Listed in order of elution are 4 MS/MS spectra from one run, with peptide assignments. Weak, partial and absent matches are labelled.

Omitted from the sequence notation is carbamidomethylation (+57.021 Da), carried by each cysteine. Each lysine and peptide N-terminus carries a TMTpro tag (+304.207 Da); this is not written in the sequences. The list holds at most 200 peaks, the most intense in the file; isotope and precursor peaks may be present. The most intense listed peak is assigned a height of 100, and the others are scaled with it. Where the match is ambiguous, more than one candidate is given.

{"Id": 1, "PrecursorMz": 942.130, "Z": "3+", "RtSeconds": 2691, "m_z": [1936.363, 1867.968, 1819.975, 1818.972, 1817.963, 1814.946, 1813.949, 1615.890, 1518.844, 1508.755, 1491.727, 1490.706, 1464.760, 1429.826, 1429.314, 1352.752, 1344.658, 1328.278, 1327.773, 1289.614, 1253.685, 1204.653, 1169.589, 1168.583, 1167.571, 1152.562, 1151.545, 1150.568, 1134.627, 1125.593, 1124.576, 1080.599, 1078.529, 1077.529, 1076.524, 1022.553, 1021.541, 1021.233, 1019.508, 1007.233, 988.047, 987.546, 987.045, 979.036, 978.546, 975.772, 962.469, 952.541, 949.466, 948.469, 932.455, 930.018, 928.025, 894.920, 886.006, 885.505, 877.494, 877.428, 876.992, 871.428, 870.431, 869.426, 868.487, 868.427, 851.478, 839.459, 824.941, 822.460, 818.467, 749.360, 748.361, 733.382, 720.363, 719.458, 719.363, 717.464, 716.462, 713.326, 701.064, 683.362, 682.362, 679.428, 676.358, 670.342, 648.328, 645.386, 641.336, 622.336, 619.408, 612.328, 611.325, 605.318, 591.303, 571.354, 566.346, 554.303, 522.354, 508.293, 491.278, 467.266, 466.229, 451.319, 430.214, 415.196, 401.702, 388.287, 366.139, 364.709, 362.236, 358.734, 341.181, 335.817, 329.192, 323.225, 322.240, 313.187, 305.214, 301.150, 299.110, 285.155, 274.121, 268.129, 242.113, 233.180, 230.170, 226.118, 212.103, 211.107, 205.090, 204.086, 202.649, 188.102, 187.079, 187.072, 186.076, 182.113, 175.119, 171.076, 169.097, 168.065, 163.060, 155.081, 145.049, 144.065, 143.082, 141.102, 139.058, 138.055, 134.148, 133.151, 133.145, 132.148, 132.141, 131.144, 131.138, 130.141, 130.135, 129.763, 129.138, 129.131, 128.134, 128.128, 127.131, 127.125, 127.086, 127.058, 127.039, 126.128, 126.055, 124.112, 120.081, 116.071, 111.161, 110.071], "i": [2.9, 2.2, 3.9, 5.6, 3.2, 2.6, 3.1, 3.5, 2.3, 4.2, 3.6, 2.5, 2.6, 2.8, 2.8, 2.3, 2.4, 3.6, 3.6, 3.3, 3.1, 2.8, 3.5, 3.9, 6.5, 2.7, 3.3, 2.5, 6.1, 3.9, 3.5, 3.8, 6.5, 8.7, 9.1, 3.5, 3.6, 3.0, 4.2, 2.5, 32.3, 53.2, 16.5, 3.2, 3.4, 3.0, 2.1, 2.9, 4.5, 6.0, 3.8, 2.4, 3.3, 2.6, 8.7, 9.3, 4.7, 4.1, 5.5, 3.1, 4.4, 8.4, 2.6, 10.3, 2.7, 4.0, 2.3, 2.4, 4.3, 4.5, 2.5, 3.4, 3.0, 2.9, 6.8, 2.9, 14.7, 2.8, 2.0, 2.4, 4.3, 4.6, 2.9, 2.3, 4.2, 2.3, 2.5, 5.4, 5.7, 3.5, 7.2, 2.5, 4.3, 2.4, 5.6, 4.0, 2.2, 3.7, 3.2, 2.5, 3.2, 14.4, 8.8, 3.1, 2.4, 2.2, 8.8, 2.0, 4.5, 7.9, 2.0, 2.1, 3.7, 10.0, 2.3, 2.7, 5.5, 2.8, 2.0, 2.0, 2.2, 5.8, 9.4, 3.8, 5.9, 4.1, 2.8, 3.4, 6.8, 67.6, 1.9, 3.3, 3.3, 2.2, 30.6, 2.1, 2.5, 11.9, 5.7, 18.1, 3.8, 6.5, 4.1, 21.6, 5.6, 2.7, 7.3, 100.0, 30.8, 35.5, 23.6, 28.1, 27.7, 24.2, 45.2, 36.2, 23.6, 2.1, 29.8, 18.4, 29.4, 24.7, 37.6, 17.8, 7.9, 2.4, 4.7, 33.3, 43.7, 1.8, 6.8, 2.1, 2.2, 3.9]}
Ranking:
1) N[Glycan:HexNAc2Hex4]VTAQICIDK, probable, 90%
Fragment matches: 451.319 (y1 +K) | 566.346 (y2 +D) | 679.428 (y3 +I) | 839.459 (y4 +C) | 952.541 (y5 +I) | 1080.599 (y6 +Q) | 818.467 (b5) | 1204.653 (b8 +ICI) | 138.055 (HexNAc fragment) | 144.065 (HexNAc fragment) | 168.065 (HexNAc-2H2O) | 186.076 (HexNAc-H2O) | 204.086 (HexNAc) | 366.139 (HexHexNAc) | 885.505 (Y0^2) | 987.045 (Y1^2) | 274.121 (int. IC) | 301.150 (int. TAQ) | 313.187 (int. AQI) | 305.214 (tag ion) | 126.128 (tag reporter) | 127.125 (tag reporter) | 127.131 (tag reporter) | 128.128 (tag reporter) | 128.134 (tag reporter) | 129.131 (tag reporter) | 129.138 (tag reporter) | 130.135 (tag reporter) | 130.141 (tag reporter) | 131.138 (tag reporter) | 131.144 (tag reporter) | 132.141 (tag reporter) | 132.148 (tag reporter) | 133.145 (tag reporter) | 133.151 (tag reporter) | 134.148 (tag reporter) | 139.058 (HexNAc fragment isotope) | 187.079 (HexNAc-H2O isotope) | 205.090 (HexNAc isotope) | 886.006 (Y0^2 isotope)

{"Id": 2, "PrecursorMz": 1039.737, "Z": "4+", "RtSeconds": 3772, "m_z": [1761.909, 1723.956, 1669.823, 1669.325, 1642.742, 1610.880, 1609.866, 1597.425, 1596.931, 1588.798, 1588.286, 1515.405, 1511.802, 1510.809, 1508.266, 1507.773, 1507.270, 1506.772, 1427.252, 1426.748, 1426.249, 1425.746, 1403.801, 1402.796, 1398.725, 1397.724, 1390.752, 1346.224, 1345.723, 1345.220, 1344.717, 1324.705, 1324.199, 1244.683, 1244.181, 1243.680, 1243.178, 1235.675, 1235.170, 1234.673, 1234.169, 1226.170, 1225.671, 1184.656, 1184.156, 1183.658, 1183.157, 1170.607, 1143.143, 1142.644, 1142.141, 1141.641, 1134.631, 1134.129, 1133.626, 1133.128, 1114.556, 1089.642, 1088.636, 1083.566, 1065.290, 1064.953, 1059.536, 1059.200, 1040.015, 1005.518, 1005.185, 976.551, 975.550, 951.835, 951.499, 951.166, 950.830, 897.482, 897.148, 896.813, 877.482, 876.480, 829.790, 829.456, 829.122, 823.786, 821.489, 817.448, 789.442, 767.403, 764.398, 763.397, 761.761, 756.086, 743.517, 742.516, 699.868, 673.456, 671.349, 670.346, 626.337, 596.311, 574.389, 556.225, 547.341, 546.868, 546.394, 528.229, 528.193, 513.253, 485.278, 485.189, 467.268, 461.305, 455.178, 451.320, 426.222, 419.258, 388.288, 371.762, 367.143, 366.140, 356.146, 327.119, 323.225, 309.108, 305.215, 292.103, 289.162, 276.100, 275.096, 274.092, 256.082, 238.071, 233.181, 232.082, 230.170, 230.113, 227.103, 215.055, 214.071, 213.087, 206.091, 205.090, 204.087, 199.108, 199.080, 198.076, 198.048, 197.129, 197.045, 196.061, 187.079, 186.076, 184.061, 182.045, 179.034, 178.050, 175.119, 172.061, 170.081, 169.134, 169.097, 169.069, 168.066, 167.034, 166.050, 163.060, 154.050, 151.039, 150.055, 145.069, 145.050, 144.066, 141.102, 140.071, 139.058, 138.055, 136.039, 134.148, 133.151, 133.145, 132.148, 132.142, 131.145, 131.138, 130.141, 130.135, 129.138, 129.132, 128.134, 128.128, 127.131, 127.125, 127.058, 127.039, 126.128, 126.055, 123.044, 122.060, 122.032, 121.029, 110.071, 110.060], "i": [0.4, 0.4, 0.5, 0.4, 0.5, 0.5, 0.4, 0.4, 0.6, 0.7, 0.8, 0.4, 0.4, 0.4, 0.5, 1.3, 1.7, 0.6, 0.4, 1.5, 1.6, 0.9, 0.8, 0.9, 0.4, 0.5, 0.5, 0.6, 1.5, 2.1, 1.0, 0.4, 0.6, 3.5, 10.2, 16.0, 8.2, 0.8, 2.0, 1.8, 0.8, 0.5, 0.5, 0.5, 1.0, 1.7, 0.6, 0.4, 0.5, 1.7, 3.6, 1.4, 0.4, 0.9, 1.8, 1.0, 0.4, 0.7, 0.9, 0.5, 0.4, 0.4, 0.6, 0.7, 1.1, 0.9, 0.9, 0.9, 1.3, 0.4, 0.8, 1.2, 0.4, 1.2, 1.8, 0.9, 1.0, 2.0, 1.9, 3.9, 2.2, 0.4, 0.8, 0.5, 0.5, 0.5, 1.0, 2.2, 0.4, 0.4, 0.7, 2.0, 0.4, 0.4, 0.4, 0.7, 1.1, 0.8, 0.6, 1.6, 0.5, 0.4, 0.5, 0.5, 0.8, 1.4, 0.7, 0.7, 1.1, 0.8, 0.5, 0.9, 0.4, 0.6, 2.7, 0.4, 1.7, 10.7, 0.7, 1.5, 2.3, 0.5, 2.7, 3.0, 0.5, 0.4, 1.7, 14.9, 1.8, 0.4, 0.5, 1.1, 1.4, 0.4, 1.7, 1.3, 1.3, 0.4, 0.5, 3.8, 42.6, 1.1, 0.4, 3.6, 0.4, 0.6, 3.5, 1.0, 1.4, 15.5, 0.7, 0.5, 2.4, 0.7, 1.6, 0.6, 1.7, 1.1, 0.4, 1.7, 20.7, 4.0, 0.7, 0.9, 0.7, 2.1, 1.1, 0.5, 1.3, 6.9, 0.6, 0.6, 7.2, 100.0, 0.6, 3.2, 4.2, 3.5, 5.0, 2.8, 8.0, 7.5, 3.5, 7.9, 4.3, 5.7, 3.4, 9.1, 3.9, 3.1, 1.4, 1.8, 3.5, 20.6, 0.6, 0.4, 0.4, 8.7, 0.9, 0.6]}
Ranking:
1) NSFN[Glycan:HexNAc3Hex6NeuAc1]ISNLLVLHLSHNR at M+1, probable, 90%
Fragment matches: 175.119 (y1 +R) | 513.253 (y4 +SHN) | 626.337 (y5 +L) | 763.397 (y6 +H) | 876.480 (y7 +L) | 975.550 (y8 +V) | 138.055 (HexNAc fragment) | 144.066 (HexNAc fragment) | 168.066 (HexNAc-2H2O) | 186.076 (HexNAc-H2O) | 204.087 (HexNAc) | 274.092 (NeuAc-H2O) | 292.103 (NeuAc) | 366.140 (HexHexNAc) | 829.122 (Y1^3) | 1141.641 (Y0^2) | 1243.178 (Y1^2) | 1344.717 (Y2^2) | 305.215 (tag ion) | 126.128 (tag reporter) | 127.125 (tag reporter) | 127.131 (tag reporter) | 128.128 (tag reporter) | 128.134 (tag reporter) | 129.132 (tag reporter) | 129.138 (tag reporter) | 130.135 (tag reporter) | 130.141 (tag reporter) | 131.138 (tag reporter) | 131.145 (tag reporter) | 132.142 (tag reporter) | 132.148 (tag reporter) | 133.145 (tag reporter) | 133.151 (tag reporter) | 134.148 (tag reporter) | 139.058 (HexNAc fragment isotope) | 145.069 (HexNAc fragment isotope) | 169.069 (HexNAc-2H2O isotope) | 187.079 (HexNAc-H2O isotope) | 205.090 (HexNAc isotope) | 206.091 (HexNAc 2nd isotope) | 275.096 (NeuAc-H2O isotope) | 276.100 (NeuAc-H2O 2nd isotope) | 367.143 (HexHexNAc isotope) | 764.398 (y6 isotope) | 829.456 (Y1^3 isotope) | 829.790 (Y1^3 2nd isotope) | 877.482 (y7 isotope) | 976.551 (y8 isotope) | 1142.141 (Y0^2 isotope) | 1142.644 (Y0^2 2nd isotope) | 1143.143 (Y0^2 3rd isotope) | 1243.680 (Y1^2 isotope) | 1244.181 (Y1^2 2nd isotope) | 1244.683 (Y1^2 3rd isotope) | 1345.220 (Y2^2 isotope) | 1345.723 (Y2^2 2nd isotope) | 1346.224 (Y2^2 3rd isotope)

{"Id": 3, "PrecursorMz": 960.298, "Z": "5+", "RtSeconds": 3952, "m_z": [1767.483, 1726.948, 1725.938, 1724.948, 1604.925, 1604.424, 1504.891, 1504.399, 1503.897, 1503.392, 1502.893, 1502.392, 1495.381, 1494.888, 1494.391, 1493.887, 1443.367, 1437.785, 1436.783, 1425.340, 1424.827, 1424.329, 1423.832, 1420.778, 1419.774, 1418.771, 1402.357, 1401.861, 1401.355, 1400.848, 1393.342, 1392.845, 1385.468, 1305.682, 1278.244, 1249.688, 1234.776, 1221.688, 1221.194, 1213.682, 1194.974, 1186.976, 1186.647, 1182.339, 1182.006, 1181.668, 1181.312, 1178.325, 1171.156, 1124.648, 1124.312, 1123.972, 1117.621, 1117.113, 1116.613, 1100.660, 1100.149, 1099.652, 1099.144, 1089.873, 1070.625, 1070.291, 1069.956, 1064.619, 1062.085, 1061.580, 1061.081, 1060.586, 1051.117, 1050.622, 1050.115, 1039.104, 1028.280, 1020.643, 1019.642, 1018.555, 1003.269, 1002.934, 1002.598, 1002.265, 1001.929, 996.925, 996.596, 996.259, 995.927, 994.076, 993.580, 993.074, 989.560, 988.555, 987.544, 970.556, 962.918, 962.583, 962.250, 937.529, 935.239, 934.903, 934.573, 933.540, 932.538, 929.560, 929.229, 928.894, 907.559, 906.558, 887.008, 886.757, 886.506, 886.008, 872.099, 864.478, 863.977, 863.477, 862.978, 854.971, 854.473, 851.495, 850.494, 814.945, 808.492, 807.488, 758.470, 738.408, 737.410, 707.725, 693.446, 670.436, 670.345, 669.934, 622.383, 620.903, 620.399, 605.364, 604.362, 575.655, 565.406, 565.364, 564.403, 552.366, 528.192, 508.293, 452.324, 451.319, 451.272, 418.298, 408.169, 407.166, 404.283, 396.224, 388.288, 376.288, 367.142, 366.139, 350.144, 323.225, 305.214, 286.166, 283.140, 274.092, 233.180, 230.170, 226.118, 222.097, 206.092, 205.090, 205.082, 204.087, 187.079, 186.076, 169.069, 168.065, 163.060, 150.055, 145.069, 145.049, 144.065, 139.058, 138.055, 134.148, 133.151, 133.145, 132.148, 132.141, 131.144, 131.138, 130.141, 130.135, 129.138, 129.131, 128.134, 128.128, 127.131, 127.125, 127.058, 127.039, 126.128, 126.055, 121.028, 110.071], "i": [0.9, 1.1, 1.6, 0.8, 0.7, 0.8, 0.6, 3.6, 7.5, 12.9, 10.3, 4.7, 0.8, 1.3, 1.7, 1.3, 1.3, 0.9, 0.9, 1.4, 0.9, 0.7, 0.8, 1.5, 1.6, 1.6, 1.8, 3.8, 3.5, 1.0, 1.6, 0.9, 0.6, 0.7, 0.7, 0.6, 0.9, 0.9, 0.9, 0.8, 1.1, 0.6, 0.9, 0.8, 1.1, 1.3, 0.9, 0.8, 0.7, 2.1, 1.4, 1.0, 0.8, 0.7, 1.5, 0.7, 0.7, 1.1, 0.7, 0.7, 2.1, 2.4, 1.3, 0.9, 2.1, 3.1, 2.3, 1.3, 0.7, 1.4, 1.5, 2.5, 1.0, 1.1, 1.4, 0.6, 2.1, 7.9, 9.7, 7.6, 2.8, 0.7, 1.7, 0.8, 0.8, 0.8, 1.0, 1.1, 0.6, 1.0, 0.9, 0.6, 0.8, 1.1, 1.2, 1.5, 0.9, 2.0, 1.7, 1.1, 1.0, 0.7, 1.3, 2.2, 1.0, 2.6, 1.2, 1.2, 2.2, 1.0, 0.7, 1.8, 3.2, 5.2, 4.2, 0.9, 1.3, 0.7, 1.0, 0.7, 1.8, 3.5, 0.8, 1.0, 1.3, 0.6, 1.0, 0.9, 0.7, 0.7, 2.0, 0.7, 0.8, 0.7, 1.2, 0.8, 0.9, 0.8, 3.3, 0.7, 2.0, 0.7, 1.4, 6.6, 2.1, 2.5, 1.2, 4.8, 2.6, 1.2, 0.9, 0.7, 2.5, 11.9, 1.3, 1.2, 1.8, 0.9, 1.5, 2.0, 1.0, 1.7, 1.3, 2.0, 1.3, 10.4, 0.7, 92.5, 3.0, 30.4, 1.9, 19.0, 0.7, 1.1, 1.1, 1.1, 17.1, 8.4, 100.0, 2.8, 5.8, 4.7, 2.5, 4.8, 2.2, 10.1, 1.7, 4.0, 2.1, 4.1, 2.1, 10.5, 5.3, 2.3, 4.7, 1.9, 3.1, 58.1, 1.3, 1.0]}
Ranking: no peptide assigned

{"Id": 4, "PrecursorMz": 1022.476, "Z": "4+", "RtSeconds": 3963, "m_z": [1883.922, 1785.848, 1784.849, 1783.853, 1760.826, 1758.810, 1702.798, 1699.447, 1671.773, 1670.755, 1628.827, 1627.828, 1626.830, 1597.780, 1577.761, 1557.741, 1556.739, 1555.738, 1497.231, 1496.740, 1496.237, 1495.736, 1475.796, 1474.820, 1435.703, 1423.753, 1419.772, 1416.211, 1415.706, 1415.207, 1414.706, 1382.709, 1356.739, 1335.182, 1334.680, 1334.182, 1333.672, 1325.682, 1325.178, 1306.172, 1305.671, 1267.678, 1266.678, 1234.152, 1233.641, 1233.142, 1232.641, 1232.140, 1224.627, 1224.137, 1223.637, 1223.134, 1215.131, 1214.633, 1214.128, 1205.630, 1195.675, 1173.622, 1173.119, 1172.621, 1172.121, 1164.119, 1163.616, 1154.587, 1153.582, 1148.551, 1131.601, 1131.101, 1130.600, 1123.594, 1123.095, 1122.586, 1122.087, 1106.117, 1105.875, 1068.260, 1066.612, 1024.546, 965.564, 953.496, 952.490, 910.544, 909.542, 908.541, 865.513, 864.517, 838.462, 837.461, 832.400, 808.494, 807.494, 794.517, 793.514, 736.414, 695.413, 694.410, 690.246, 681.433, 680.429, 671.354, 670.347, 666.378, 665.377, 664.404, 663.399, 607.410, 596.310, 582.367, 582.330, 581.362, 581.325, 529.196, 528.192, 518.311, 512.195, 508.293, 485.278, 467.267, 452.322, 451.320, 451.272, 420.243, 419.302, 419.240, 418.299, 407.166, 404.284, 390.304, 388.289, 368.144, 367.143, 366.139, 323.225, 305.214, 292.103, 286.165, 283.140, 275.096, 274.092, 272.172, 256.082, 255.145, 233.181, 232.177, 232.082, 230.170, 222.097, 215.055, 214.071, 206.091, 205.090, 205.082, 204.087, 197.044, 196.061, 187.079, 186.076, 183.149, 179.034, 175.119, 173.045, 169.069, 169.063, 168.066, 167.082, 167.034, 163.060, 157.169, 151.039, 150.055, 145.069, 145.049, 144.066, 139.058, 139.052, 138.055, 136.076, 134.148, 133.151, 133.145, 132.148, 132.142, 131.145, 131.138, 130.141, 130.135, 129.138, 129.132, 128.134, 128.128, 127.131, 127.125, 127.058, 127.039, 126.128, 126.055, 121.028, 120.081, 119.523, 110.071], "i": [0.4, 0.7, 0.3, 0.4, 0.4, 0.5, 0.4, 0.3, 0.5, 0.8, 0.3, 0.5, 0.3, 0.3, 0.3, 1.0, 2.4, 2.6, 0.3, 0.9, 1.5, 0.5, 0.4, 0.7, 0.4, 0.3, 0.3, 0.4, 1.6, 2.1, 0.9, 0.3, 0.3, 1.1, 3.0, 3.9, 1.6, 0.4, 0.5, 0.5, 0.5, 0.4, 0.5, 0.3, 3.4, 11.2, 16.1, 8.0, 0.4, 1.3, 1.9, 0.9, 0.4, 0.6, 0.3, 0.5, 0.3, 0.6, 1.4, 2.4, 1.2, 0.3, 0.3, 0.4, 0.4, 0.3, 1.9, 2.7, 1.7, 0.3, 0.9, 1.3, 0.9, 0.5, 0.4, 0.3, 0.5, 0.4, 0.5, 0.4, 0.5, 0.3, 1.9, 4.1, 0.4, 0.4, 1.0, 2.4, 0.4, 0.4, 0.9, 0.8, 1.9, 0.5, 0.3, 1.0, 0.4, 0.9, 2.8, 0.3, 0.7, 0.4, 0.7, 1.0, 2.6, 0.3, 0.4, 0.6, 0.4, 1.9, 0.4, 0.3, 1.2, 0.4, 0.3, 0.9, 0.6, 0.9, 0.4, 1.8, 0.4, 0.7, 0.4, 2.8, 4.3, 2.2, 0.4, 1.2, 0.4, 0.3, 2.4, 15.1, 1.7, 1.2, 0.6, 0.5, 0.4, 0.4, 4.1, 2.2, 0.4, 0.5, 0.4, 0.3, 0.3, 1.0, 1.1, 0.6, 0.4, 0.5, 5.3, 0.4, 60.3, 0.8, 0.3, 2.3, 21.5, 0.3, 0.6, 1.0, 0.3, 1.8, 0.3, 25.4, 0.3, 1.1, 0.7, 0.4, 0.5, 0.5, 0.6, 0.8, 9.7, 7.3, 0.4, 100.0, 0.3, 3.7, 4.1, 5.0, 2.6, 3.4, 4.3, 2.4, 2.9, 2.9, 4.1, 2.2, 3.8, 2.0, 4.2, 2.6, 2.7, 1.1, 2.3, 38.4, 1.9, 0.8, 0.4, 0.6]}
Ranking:
1) IYVLDGTQN[Glycan:HexNAc5Hex5]DTAFVFPR at M+1, probable, 90%
Fragment matches: 175.119 (y1 +R) | 272.172 (y2 +P) | 419.240 (y3 +F) | 837.461 (y7) | 418.299 (b1 +I) | 581.362 (b2 +Y) | 680.429 (b3 +V) | 793.514 (b4 +L) | 908.541 (b5 +D) | 390.304 (a1) | 138.055 (HexNAc fragment) | 144.066 (HexNAc fragment) | 168.066 (HexNAc-2H2O) | 186.076 (HexNAc-H2O) | 204.087 (HexNAc) | 366.139 (HexHexNAc) | 528.192 (Hex2HexNAc) | 1130.600 (Y0^2) | 1232.140 (Y1^2) | 1333.672 (Y2^2) | 305.214 (tag ion) | 126.128 (tag reporter) | 127.125 (tag reporter) | 127.131 (tag reporter) | 128.128 (tag reporter) | 128.134 (tag reporter) | 129.132 (tag reporter) | 129.138 (tag reporter) | 130.135 (tag reporter) | 130.141 (tag reporter) | 131.138 (tag reporter) | 131.145 (tag reporter) | 132.142 (tag reporter) | 132.148 (tag reporter) | 133.145 (tag reporter) | 133.151 (tag reporter) | 134.148 (tag reporter) | 139.058 (HexNAc fragment isotope) | 145.069 (HexNAc fragment isotope) | 169.069 (HexNAc-2H2O isotope) | 187.079 (HexNAc-H2O isotope) | 205.090 (HexNAc isotope) | 206.091 (HexNAc 2nd isotope) | 367.143 (HexHexNAc isotope) | 368.144 (HexHexNAc 2nd isotope) | 419.302 (b1 isotope) | 420.243 (y3 isotope) | 529.196 (Hex2HexNAc isotope) | 582.367 (b2 isotope) | 681.433 (b3 isotope) | 794.517 (b4 isotope) | 838.462 (y7 isotope) | 909.542 (b5 isotope) | 910.544 (b5 2nd isotope) | 1131.101 (Y0^2 isotope) | 1131.601 (Y0^2 2nd isotope) | 1232.641 (Y1^2 isotope) | 1233.142 (Y1^2 2nd isotope) | 1233.641 (Y1^2 3rd isotope) | 1334.182 (Y2^2 isotope) | 1334.680 (Y2^2 2nd isotope) | 1335.182 (Y2^2 3rd isotope)

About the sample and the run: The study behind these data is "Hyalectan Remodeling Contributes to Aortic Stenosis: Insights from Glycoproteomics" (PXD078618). Sample origin: Homo sapiens. Proteolysis was carried out with trypsin. Spectra from Orbitrap Ascend, fragmentation method HCD.